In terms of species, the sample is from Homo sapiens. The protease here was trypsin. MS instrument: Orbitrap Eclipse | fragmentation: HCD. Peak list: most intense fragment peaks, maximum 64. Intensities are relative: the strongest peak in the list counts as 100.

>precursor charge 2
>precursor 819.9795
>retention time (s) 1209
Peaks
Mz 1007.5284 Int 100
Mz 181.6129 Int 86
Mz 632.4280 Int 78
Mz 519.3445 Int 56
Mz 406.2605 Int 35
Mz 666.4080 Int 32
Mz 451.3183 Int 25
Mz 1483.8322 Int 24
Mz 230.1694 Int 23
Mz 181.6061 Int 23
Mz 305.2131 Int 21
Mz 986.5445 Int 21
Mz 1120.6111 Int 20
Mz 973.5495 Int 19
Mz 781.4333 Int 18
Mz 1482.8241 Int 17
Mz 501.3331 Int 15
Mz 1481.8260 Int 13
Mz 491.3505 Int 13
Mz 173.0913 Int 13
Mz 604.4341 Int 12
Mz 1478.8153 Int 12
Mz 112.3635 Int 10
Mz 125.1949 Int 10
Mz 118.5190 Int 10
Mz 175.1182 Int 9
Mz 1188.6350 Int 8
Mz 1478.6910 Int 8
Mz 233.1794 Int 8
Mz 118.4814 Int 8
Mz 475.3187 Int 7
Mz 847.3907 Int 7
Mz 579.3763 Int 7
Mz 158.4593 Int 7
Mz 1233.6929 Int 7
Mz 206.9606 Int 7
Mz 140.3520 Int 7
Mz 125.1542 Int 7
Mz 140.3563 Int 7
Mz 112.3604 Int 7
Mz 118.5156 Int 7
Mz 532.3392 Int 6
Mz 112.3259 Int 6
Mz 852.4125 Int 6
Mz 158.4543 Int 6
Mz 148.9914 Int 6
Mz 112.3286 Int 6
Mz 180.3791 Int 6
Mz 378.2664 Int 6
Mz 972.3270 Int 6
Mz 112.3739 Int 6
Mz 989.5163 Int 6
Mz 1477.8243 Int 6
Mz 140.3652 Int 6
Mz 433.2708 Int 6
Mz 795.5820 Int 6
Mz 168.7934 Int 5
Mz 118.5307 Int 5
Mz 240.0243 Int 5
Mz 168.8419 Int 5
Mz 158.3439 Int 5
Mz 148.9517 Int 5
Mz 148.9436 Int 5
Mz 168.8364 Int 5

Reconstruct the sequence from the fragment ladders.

Since the precursor at m/z 819.9795 has charge 2+, its neutral mass is 1637.944 Da.

y ions in order from the C-terminus, measured from water plus a proton (19.018):
y1 451.3183: +432.3005 = K(+304.21)
y2 579.3763: +128.0580 = Q
y3 666.4080: +87.0317 = S
y4 781.4333: +115.0253 = D
y6 1007.5284: +226.0951 = a gap, perhaps E + P
y7 1120.6111: +113.0827 = L/I
y8 1233.6929: +113.0818 = L/I
Last y -> MH+ (whole peptide): 405.26 = T with the terminal +304.21

From a start of one proton (1.007), the b ions read from the N-terminal end:
b1 406.2605: +405.2532 = T with the terminal +304.21
b2 519.3445: +113.0840 = L/I
b3 632.4280: +113.0835 = L/I
b 973.5495: +341.1215 = a stretch that the mass alone does not identify
b 1188.6350: +215.0855 = a gap, perhaps N + T, or Q + S
Delta mass, final b ion to full peptide (MH+ minus water): 432.31 = K(+304.21)

Reading, N- to C-terminus: [TMTpro]-TLL[226.0951]DSQK[TMTpro] (unresolved stretches are given as masses). Read L as L or I.

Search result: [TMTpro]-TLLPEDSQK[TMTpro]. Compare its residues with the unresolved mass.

226.0951 Da is PE, whose residues add up to 226.095.
Whole peptide: calculated 1637.949 Da, measured 1637.944.

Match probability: 99%
Interpreted peaks: whole tag 305.2131, a1 378.2664, b1 406.2605, y1 451.3183, a2 491.3505, b2-H2O 501.3331, b2 519.3445, y2 579.3763, a3 604.4341, b3 632.4280, y3 666.4080, y4 781.4333, b6 973.5495, y6-H2O 989.5163, y6 1007.5284, y7 1120.6111, b8 1188.6350, y8 1233.6929